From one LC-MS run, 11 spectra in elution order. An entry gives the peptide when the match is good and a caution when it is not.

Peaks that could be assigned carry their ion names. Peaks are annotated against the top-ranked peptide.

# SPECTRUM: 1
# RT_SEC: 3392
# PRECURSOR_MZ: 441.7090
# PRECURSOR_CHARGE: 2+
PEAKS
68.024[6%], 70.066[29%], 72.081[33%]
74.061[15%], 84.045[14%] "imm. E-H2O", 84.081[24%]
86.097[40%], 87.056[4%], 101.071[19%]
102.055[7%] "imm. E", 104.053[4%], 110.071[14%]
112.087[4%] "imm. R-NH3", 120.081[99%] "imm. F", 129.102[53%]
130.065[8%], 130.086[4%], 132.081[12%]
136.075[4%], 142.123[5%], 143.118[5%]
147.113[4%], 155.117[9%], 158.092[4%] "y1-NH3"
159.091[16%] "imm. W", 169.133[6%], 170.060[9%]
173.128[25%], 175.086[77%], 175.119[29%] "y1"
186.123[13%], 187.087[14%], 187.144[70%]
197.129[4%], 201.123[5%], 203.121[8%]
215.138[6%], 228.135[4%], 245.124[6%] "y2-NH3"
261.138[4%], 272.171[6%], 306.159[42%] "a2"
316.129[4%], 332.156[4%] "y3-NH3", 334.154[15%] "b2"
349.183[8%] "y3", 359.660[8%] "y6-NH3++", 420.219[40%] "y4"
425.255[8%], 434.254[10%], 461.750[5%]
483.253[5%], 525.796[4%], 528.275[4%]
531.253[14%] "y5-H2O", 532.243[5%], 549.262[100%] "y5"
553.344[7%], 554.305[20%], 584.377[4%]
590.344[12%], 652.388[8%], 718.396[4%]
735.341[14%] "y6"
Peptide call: FWEASSR
Certainty: near certain
Other candidates: n/a
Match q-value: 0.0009; Protein: Lon protease homolog, mitochondrial (LONP1, P36776); Species: Homo sapiens; Precursor neutral mass: 881.403 Da; Order taken from the database: none

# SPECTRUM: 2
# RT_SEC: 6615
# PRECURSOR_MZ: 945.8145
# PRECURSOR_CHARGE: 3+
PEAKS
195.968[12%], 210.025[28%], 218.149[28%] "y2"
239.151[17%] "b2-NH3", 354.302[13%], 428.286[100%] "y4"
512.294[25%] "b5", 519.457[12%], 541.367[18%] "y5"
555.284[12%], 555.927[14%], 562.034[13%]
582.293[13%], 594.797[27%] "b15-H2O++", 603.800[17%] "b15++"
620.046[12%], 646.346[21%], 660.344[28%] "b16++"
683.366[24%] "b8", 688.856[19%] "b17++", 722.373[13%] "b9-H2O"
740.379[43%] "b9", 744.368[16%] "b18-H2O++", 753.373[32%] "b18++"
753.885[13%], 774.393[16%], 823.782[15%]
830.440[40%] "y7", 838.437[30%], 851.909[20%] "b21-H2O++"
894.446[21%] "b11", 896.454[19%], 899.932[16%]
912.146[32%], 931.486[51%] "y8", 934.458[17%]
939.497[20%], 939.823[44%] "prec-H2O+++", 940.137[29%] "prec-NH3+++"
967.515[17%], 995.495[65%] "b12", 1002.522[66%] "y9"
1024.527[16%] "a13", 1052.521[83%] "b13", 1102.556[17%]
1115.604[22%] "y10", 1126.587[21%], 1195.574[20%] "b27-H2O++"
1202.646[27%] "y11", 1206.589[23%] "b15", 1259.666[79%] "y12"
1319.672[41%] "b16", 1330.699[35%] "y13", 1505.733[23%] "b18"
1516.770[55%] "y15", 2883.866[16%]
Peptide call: VRGQAGGGGPGTGPGLGEAGSLATC[Carbamidomethyl]ELPLAK
Certainty: near certain
Other candidates: n/a
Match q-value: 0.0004; Protein: Methionine-R-sulfoxide reductase B2, mitochondrial (MSRB2, Q9Y3D2); Species: Homo sapiens; Precursor neutral mass: 2834.422 Da; Order taken from the database: V1-A5, P10-G11, P14-G15, C25-E26, P28-L29, A30-K31

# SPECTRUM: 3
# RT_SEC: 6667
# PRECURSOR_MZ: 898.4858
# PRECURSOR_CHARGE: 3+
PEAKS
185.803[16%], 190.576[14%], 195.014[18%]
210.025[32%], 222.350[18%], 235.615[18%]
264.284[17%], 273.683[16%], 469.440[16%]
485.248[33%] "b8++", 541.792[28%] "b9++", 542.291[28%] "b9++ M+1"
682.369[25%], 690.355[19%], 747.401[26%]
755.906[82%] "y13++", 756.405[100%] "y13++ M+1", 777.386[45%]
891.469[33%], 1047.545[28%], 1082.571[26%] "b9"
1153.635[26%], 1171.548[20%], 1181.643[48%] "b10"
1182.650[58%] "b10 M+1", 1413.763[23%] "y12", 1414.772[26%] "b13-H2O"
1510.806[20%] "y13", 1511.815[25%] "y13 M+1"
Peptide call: IVHDYRQGIVPPGLTENELWRAK with an M+2 precursor
Certainty: toss-up
Other candidates: n/a
Precursor neutral mass: 2692.436 Da (M+2 peak)

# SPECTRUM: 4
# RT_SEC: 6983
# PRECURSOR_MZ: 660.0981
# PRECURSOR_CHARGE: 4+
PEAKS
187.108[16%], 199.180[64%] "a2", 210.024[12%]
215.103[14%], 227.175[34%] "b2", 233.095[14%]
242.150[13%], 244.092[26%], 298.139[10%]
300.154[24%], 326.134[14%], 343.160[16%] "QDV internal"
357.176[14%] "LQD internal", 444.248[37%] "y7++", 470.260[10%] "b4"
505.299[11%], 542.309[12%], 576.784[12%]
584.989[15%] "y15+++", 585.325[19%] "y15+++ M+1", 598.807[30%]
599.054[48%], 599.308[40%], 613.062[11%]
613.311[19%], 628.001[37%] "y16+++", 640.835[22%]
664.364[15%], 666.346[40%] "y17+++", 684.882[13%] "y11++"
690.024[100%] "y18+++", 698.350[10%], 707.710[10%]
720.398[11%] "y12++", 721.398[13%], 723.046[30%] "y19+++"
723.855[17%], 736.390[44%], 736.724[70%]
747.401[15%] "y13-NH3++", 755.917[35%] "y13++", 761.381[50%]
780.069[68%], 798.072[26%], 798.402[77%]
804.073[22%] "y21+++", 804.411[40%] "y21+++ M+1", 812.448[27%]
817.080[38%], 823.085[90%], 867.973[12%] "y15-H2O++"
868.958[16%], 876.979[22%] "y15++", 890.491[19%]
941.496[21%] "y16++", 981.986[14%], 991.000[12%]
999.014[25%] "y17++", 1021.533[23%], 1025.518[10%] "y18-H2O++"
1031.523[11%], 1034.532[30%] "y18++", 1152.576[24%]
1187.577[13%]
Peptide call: ILQDVADEEIAALPRDSC[Carbamidomethyl]PVRIR with an M+1 precursor
Certainty: likely
Other candidates: ILQ[Deamidated]DVADEEIAALPRDSC[Carbamidomethyl]PVRIR (long shot)
The extra dalton could be deamidation or an isotope peak.
Protein: Small ribosomal subunit protein uS14m (MRPS14, O60783); Species: Homo sapiens; Precursor neutral mass: 2636.363 Da (M+1 peak)

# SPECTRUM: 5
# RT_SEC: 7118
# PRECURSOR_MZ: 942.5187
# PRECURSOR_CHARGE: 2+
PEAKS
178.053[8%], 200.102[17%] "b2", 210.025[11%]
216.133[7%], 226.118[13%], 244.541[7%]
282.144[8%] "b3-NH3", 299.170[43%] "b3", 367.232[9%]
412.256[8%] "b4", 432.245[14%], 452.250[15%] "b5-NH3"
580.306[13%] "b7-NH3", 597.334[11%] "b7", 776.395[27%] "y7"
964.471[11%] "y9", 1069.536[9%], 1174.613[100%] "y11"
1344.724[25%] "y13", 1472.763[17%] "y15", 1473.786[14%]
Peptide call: QAVLGAGLPISTPCTTINK
Certainty: very likely
Other candidates: n/a
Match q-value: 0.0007; Protein: Acetyl-CoA acetyltransferase, mitochondrial (ACAT1, P24752); Species: Homo sapiens; Precursor neutral mass: 1883.023 Da; Order taken from the database: Q1-A2, G5-A6, P9-I10, S11-T12, P13-K19

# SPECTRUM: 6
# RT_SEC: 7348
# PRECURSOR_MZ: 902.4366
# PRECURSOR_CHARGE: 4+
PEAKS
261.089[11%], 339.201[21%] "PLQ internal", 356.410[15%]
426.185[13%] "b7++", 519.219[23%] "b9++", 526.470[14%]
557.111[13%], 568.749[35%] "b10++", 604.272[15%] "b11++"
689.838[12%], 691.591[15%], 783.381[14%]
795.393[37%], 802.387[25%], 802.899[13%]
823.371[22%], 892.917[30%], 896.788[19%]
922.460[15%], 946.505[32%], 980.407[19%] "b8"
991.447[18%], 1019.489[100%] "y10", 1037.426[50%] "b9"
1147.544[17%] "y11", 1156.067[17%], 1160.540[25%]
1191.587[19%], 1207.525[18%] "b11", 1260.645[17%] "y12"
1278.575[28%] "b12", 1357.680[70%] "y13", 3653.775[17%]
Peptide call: HQQEQEAEGVAAPADPEM[Oxidation]VTLPLQPSSTMGQVGR with an M+2 precursor
Certainty: very likely
Other candidates: n/a
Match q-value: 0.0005; Protein: Bcl-2 homologous antagonist/killer (BAK1, Q16611); Species: Homo sapiens; Precursor neutral mass: 3605.717 Da (M+2 peak); Order taken from the database: H1-A7, P13-L21, P25-R34

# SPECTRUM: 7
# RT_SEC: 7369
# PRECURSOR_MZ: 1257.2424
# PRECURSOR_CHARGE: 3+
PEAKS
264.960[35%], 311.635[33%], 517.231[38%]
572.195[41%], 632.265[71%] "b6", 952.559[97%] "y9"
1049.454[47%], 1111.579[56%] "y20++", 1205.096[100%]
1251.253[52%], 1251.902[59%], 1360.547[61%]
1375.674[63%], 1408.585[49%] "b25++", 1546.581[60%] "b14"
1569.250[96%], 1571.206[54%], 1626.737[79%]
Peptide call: SRTGDDEEEPEDADENAEEELLRGEPLLPAGTQR with an M+2 precursor
Certainty: toss-up
Other candidates: n/a
Precursor neutral mass: 3768.705 Da (M+2 peak)

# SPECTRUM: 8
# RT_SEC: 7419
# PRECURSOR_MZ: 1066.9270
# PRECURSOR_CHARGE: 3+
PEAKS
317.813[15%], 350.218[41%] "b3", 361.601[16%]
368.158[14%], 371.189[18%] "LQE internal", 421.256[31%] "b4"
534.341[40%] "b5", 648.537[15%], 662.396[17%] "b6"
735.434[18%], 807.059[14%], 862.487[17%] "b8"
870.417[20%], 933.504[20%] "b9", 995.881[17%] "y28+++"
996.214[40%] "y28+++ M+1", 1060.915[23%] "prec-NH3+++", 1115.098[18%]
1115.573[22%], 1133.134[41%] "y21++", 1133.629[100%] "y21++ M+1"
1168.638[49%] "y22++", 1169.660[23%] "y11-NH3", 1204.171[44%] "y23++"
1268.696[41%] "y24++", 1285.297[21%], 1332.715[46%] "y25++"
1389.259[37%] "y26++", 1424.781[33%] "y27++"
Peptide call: VLHALQEAAPEVVQPTTVQSSTIPSLLRGR with an M+1 precursor
Certainty: toss-up
Other candidates: n/a
Precursor neutral mass: 3197.759 Da (M+1 peak)

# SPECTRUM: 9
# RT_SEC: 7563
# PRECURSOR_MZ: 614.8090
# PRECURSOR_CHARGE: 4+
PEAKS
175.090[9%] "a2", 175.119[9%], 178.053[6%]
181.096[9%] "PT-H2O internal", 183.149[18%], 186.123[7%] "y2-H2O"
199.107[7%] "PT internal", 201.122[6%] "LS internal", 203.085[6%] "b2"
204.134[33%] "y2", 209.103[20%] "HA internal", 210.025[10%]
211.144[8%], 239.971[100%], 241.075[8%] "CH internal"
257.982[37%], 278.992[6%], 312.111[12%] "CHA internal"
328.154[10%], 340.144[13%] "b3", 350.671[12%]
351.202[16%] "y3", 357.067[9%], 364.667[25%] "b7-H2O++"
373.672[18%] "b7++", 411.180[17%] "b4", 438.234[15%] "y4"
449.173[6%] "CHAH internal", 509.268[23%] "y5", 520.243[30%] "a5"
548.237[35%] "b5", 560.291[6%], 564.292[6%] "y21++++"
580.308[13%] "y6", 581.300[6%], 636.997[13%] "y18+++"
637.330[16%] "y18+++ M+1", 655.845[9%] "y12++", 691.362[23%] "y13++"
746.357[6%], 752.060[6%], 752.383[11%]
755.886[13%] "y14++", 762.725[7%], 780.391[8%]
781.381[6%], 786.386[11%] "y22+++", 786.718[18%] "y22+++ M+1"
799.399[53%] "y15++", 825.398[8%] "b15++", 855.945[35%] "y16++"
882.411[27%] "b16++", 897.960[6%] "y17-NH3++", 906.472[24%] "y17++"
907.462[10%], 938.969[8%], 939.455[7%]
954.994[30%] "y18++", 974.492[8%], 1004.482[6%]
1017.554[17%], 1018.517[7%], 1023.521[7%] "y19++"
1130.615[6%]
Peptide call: VCHAHPTLSEAFREANLAASFGK
Certainty: near certain
Other candidates: n/a
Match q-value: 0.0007; Protein: Dihydrolipoyl dehydrogenase, mitochondrial (DLD, P09622); Species: Homo sapiens; Precursor neutral mass: 2455.207 Da; Order taken from the database: F12-A15, G22-K23

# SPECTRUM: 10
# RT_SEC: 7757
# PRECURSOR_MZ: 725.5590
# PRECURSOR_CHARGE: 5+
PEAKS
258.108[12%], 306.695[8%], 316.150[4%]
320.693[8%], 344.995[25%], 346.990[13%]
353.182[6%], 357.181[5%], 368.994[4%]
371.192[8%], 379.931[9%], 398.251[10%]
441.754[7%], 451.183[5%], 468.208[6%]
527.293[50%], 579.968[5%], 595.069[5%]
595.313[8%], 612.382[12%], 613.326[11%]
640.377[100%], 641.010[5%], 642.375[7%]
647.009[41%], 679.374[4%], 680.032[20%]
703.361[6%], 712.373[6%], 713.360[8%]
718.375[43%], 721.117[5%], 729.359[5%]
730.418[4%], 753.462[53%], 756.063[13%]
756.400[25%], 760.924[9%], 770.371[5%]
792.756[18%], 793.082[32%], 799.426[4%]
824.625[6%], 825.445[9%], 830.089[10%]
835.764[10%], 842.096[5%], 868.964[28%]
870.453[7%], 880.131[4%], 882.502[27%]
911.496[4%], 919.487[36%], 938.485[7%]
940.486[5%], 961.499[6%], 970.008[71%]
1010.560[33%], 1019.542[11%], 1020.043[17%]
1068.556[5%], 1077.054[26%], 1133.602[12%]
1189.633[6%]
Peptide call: unassigned
Precursor neutral mass: 3622.759 Da

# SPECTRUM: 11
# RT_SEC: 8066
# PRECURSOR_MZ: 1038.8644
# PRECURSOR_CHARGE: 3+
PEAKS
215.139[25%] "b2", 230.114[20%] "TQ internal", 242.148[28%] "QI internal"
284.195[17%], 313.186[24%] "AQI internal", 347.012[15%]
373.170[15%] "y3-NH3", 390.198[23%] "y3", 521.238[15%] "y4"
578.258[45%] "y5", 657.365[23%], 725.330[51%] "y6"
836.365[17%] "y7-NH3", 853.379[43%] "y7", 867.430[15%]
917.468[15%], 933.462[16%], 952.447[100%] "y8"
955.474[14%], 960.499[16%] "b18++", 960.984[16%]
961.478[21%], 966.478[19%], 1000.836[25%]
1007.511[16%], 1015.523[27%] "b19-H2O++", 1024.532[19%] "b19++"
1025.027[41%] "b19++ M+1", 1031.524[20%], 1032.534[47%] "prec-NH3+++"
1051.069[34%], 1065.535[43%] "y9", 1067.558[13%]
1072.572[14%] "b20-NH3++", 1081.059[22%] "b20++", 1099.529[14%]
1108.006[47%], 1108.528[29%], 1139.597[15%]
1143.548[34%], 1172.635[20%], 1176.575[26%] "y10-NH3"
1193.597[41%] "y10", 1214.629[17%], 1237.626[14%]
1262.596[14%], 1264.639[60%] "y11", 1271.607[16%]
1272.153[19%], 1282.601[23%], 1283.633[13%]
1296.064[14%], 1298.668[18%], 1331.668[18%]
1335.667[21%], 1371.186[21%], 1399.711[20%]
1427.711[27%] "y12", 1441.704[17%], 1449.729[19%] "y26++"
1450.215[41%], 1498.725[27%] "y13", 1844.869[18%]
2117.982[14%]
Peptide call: ITTGAQDDLRKVTQSAYAQIVQFGMNEK with an M+2 precursor
Certainty: toss-up
Other candidates: ITTGAQ[Deamidated]DDLRKVTQSAYAQIVQFGMNEK with an M+1 precursor (long shot); ITTGAQDDLRKVTQ[Deamidated]SAYAQIVQFGMNEK with an M+1 precursor (long shot)
The extra dalton could be deamidation or an isotope peak.
Precursor neutral mass: 3113.571 Da (M+2 peak)

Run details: Species in the dataset: Homo sapiens and Mus musculus. Digestion enzyme: trypsin. Mass spectrometer: Q Exactive.